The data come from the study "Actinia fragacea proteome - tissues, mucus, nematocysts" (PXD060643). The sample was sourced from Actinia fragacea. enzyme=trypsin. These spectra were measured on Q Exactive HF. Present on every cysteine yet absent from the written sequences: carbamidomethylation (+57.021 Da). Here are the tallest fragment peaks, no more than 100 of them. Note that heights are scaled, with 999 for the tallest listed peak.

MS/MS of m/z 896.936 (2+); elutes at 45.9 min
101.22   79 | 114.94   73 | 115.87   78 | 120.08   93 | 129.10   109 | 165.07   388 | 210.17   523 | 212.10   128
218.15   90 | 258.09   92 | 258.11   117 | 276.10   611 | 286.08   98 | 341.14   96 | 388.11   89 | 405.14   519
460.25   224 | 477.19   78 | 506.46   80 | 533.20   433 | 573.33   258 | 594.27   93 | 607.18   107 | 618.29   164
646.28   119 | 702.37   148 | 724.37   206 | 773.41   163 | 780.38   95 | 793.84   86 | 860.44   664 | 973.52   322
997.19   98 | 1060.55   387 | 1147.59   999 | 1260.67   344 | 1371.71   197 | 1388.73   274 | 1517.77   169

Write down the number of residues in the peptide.
Residues: 16.

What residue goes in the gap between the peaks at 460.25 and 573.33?
Observed difference: 113.08. Matching residue: leucine or isoleucine (L/I). Residue mass: 113.08.

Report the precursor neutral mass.
Using (m/z − 1.00728) × 2, the mass is 1791.857 Da.

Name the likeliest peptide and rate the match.
M(ox)QEQLSSLSAELNQAK
Probability correct: 90%

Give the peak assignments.
y_11 1147.59
y_8 860.44
b_2 276.10
b_3 405.14
b_4 533.20
y_10 1060.55
y_12 1260.67
y_9 973.52
y_13 1388.73
y_5 573.33
y_4 460.25
y_13-NH3 1371.71
y_14 1517.77
a_5 618.29
y_7 773.41
y_6 702.37
b_2-CH4SO 212.10
b_5 646.28
int(QE) 258.11
y_1-H2O 129.10
b_3-CH4SO 341.14
b_2-H2O 258.09
y_2 218.15
b_3-NH3 388.11

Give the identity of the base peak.
The ion at m/z 1147.59 is y_11, corresponding to the last 11 residues (SSLSAELNQAK), charge 1+.

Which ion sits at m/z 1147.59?
m/z 1147.59 = y_11; the last 11 residues (SSLSAELNQAK), charge 1+.